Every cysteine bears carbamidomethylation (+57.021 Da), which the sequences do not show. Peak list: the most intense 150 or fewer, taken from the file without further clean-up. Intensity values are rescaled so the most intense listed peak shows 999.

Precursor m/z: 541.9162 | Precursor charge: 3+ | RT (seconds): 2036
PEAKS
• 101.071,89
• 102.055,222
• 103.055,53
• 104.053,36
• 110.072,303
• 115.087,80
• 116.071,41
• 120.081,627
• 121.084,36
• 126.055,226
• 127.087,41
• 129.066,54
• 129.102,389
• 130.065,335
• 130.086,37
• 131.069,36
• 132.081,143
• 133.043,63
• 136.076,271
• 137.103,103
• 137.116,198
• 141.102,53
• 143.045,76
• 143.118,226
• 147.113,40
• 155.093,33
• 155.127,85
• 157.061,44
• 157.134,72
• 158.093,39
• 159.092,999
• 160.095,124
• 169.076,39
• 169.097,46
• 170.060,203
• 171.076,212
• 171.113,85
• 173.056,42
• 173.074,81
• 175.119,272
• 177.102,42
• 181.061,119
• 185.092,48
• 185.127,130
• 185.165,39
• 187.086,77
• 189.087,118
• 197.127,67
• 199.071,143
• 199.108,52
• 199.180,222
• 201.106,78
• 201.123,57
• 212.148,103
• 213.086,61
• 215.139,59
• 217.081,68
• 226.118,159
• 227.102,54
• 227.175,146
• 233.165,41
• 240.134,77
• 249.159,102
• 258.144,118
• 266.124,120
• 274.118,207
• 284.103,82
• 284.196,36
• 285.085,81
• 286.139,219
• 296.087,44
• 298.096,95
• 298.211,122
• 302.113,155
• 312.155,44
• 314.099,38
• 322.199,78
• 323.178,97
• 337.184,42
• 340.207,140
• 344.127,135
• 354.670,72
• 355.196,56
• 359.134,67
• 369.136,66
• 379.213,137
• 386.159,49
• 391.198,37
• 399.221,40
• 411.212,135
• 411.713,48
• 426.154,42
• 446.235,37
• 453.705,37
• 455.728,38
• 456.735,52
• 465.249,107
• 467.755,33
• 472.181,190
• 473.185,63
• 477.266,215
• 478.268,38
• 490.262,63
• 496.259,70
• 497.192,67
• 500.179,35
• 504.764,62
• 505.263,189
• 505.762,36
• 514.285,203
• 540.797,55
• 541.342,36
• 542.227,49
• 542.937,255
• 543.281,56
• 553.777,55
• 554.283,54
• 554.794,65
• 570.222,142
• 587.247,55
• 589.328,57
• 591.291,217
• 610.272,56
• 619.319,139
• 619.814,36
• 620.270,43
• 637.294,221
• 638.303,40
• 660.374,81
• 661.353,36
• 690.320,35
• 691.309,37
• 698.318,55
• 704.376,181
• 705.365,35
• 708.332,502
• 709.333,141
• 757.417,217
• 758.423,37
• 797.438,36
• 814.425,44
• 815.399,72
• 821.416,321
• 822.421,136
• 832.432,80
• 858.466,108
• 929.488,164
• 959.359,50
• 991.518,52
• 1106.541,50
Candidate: ESDWDGIIACHQGK[+8.0142] 99%
PTMs: a heavy SILAC label on K14
Theoretical neutral mass: 1622.7239 Da
Error: +1.8 ppm
Explained intensity: 35%
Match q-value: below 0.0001
From protein: WD repeat-containing protein 36 (WDR36, Q8NI36)
Species: Homo sapiens
Neutral mass: 1622.727 Da
Stretches of unproven order: E1-S2, D3-W4
Fragment annotation: 101.07 (imm. Q) | 102.06 (a1) | 110.07 (imm. H) | 133.04 (imm. C(cam)) | 137.12 (y1-H2O) | 155.13 (y1) | 159.09 (imm. W) | 160.10 (imm. W M+1) | 189.09 (a2) | 199.07 (b2-H2O) | 212.15 (y2) | 217.08 (b2) | 284.20 (int(GII)) | 286.14 (int(DGI)) | 298.21 (int(IIA)) | 314.10 (b3-H2O) | 323.18 (y3-NH3) | 340.21 (y3) | 354.67 (y6++) | 359.13 (int(WDG)) | 369.14 (int(ACH)) | 399.22 (int(DGII)) | 411.21 (y7++) | 411.71 (y7++ M+1) | 426.15 (int(CHQ)) | 467.76 (y8++) | 477.27 (y4) | 478.27 (y4 M+1) | 496.26 (y9++) | 497.19 (int(ACHQ)) | 500.18 (b4-H2O) | 553.78 (y10++) | 554.28 (y10++ M+1) | 620.27 (y5-NH3) | 637.29 (y5) | 638.30 (y5 M+1) | 691.31 (y6-NH3) | 708.33 (y6) | 709.33 (y6 M+1) | 821.42 (y7) | 822.42 (y7 M+1) | 991.52 (y9) | 1106.54 (y10)

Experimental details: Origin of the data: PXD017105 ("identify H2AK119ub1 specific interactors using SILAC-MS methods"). Material from Homo sapiens was analysed. Enzyme: trypsin. Acquisition: HCD on Q Exactive.